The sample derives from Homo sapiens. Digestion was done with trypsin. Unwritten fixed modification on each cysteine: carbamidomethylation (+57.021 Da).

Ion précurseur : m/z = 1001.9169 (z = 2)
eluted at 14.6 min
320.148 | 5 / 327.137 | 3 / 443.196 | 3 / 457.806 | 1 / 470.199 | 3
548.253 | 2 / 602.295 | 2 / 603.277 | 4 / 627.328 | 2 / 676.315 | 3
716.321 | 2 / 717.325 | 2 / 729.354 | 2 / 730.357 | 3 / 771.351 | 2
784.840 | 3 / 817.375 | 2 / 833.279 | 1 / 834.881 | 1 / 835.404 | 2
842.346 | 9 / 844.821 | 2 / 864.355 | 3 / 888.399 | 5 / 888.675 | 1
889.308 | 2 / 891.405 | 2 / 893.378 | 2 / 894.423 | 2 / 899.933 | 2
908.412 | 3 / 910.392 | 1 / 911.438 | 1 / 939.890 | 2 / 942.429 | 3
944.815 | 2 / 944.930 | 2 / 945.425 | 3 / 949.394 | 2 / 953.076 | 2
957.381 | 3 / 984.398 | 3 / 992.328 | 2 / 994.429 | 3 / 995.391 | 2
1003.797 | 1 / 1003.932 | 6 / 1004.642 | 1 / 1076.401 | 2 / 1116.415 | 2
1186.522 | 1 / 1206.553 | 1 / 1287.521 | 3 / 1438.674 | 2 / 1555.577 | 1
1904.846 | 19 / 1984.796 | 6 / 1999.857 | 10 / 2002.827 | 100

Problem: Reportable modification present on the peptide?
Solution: Yes. What should be reported: phosphorylation on S10.

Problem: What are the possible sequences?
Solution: EEQKSNTAGS[Phospho]QSQVETEA
Assignment confidence: good

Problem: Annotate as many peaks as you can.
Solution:
  320.148 y3 +TEA
  548.253 y5 +VE
  676.315 y6 +Q
  891.405 y8 +QS
  1287.521 y12
  716.321 b6
  817.375 b7 +T
  888.399 b8 +A
  945.425 b9 +G
  842.346 b15^2
  957.381 b17^2 +TE
  864.355 y16-17^2
  908.412 b17-98^2
  2002.827 p

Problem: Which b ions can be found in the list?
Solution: b6, b7, b8, b9, b15 and b17.

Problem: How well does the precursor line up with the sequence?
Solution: The error is +1.4 ppm, given a calculated m/z of 1001.9155.